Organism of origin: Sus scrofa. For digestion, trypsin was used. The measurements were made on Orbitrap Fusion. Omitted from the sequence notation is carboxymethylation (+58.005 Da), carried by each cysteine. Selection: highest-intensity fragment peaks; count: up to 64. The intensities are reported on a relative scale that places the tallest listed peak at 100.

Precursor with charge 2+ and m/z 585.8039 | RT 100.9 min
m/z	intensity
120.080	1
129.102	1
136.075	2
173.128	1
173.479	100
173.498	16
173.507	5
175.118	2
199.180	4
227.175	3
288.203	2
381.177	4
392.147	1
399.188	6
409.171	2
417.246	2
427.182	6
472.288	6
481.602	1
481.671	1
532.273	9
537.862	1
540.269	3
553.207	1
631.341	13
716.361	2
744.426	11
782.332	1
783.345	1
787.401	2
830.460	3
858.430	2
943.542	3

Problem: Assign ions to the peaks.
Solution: y1 +R (175.118), y2 +L (288.203), y3 +E (417.246), y4 +D (532.273), y5 +V (631.341), y6 +L (744.426), b4 (427.182), b5 +L (540.269), b4-H2O (409.171), a4 (399.188)

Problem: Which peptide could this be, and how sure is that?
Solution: [Gln->pyro-Glu]-QDSILVDELR, confident, 99%

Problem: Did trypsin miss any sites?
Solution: Missed sites: 0.

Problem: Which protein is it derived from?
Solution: Eosinophil peroxidase (A0A8D1WE73), residues 533 to 542; the same sequence is also encoded elsewhere (other genes: 5).

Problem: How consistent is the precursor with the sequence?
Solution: Compared with the calculated m/z (585.8037), the error amounts to +0.4 ppm.